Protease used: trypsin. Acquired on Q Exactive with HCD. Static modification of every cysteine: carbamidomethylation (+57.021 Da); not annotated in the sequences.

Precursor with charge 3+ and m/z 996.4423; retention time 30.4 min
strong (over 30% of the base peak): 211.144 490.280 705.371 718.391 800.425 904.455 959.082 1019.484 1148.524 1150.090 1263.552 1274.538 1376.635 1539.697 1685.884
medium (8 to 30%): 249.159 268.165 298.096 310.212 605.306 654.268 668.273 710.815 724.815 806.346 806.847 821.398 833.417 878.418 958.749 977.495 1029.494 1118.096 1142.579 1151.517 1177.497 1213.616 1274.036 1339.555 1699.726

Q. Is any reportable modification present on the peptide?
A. No, none to report.

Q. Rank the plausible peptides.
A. IPVMGHADGICHCYIDEDADIDMAIR
Confidence: high, 99%

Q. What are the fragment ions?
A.
  211.144 b2
  298.096 internal CH
  310.212 b3
  490.280 y4
  605.306 y5
  718.391 y6
  724.815 b13++
  806.346 b14++
  806.847 b14++ iso1
  821.398 b8
  833.417 y7
  878.418 b9
  904.455 y8
  958.749 y25+++
  959.082 y25+++ iso1
  1019.484 y9
  1148.524 y10
  1263.552 y11
  1274.036 y22++
  1274.538 y22++ iso1
  1339.555 y23++
  1376.635 y12
  1539.697 y13
  1699.726 y14